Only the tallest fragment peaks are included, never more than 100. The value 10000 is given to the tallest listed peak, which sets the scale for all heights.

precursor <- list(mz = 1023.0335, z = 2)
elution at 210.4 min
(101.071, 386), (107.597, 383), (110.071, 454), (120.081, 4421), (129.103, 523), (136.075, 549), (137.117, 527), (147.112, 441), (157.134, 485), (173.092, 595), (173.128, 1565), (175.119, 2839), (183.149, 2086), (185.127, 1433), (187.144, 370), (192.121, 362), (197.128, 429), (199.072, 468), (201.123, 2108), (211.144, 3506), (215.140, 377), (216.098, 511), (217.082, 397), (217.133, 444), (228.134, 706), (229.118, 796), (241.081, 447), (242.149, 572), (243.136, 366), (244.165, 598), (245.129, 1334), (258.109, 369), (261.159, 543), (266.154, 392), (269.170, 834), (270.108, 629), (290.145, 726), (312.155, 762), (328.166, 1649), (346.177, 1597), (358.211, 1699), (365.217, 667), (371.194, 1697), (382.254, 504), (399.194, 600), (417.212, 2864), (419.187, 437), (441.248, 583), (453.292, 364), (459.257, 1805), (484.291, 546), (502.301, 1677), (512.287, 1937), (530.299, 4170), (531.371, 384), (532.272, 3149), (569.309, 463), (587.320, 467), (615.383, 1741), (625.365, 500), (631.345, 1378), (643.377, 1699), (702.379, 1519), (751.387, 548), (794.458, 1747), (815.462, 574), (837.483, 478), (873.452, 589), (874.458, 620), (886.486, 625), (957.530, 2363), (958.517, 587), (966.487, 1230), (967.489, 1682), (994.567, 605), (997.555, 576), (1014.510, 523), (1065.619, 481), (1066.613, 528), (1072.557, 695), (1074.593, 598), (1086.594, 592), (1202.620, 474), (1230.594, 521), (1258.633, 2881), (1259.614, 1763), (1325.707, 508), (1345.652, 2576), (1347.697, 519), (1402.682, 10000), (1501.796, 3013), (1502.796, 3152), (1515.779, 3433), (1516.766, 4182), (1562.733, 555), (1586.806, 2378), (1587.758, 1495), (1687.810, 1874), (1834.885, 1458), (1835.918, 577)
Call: LPFTALGSGQ(deam)DAALAVLEDR
Probability correct: 0.99
Mods: deamidation on Q10; Chemical formula: C90H145N23O31; Calculated monoisotopic mass: 2044.0477 Da; Explained intensity: 62%; Protein match: Proteasome subunit beta type-10 (PSMB10, P40306); Location: 161-180; Taxon: Homo sapiens; Order taken from the database: G9-Q10
Peak assignments: 175.119 (y1+), 290.145 (y2+), 419.187 (y3+), 532.272 (y4+), 631.345 (y5+), 702.379 (y6+), 815.462 (y7+), 886.486 (y8+), 957.530 (y9+), 1072.557 (y10+), 1258.633 (y12+), 1345.652 (y13+), 1402.682 (y14+), 1515.779 (y15+), 1586.806 (y16+), 1834.885 (y18+), 966.487 (y19++), 211.144 (b2+), 358.211 (b3+), 459.257 (b4+), 530.299 (b5+), 643.377 (b6+), 1230.594 (b13+), 441.248 (b4-H2O+), 512.287 (b5-H2O+), 625.365 (b6-H2O+), 183.149 (a2+), 502.301 (a5+), 615.383 (a6+), 1014.510 (precursor-NH3++), 157.134 (AL-CO internal), 173.092 (TA internal), 185.127 (AL internal), 217.133 (PF-CO internal), 242.149 (ALG internal), 245.129 (PF internal), 258.109 (DAA internal), 328.166 (PFT-H2O internal), 346.177 (PFT internal), 371.194 (DAAL internal), 417.212 (PFTA internal), 587.320 (PFTALG internal), 120.081 (immonium F)

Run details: The specimen is from Homo sapiens. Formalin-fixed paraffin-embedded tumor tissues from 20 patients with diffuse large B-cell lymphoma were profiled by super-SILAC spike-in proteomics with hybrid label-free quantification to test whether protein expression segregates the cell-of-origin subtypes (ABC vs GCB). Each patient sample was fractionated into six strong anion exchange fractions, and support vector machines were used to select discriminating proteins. Experimental condition: material: formalin-fixed paraffin-embedded tumor tissue; clinical group: diffuse large B-cell lymphoma; mixed: patient tumor and super-SILAC cell line standard; extract: tryptic peptides, strong anion exchange fractionation. The peptides come from proteins digested with trypsin. Fragmentation mode: HCD.